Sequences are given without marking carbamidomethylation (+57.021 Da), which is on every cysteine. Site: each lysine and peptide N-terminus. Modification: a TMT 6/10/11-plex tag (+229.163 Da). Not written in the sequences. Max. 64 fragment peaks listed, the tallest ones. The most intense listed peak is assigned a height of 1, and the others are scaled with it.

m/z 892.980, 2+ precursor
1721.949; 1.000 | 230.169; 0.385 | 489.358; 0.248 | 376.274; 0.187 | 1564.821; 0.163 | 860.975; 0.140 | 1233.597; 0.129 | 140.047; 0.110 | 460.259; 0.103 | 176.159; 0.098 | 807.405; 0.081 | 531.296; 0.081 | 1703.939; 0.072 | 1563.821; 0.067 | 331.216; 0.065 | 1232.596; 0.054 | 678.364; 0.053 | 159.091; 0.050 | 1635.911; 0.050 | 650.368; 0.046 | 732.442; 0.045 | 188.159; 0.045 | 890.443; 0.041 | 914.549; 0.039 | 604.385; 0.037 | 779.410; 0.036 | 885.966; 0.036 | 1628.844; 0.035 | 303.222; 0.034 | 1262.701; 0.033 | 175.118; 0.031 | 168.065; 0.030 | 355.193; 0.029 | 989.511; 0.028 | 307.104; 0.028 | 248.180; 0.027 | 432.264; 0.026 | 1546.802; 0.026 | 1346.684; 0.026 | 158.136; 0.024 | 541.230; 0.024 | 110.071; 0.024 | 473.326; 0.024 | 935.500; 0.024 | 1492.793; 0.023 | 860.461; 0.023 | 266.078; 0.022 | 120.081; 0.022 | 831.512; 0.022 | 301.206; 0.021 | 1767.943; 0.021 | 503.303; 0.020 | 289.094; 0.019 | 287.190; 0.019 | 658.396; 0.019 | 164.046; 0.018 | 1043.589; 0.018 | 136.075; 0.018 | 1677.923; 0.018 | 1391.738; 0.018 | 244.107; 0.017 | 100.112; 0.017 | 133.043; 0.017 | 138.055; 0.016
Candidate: TEAFEM(ox)VQDIK [near certain, 99%]
PTMs: oxidation on M6; Formula: C73[13C]8H131N15[15N]2O25S; Share of listed intensity explained: 42%; Bonds covered: 10 of 10; Order taken from the database: none
Labelled peaks: tag ion (230.169), y_2 (489.358), y_1 (376.274), p-CH4SO++ (860.975), b_2 (460.259), b_5 (807.405), b_3 (531.296), b_1 (331.216), b_9-CH4SO (1232.596), b_4 (678.364), a_4 (650.368), y_4 (732.442), b_6-CH4SO (890.443), y_6-CH4SO (914.549), y_3 (604.385), a_5 (779.410), a_1 (303.222), b_7-CH4SO (989.511), a_2 (432.264), imm(F) (120.081), y_5 (831.512), a_3 (503.303), y_7-CH4SO (1043.589)

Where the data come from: Organism: Nematostella vectensis. Sample conditions: material: decellularized mesoglea (extracellular matrix). The peptides come from proteins digested with trypsin. Instrument | Q Exactive.